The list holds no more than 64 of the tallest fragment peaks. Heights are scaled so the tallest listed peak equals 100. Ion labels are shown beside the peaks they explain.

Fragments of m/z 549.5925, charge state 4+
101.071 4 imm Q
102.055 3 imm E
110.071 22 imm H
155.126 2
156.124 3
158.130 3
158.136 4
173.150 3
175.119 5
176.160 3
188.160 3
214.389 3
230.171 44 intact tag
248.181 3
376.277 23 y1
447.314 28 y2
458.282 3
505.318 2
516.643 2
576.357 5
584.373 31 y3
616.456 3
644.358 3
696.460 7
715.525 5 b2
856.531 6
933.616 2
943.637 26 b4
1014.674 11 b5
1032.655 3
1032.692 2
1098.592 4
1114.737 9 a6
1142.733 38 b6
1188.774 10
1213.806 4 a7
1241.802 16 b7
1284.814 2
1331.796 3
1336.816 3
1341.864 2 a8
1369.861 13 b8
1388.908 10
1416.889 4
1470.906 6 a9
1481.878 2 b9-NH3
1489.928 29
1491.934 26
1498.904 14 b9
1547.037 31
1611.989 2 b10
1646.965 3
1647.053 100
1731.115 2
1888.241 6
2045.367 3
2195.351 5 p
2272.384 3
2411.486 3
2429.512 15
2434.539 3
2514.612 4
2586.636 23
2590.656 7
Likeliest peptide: K[TMT6plex]K[TMT6plex]LDAQVQELHAK[TMT6plex] (85%); [TMT6plex]-KK[TMT6plex]LDAQVQELHAK[TMT6plex] (10%)
Modifications: a TMT 6/10/11-plex tag on K1, a TMT 6/10/11-plex tag on K2 and a TMT 6/10/11-plex tag on K13
Chemical formula: C90[13C]12H174N23[15N]3O26
Calculated monoisotopic mass: 2194.3406 Da
Backbone bonds with an ion: 10 of 12
Protein: Myosin-10 (MYH10, P35580)
Protein's organism: Homo sapiens
Observed mass: 2194.341 Da
Order not shown by the fragments: L3-D4

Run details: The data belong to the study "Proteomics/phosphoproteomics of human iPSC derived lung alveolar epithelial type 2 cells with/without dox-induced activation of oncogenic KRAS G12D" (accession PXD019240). Organism of origin: Homo sapiens. The sample: strain: iPSC line with NKX2-1 GFP and SFTPC tdTomato reporters; material: iPSC-derived alveolar epithelial type 2 cells; genotype: doxycycline-inducible KRAS G12D in AAVS1; extract: whole proteome; tmt mix: doxycycline vs vehicle. Proteolysis was carried out with trypsin. These spectra were measured on Q Exactive HF-X. Fragment m/z values are singly charged equivalents where a charge could be assigned, and as recorded otherwise.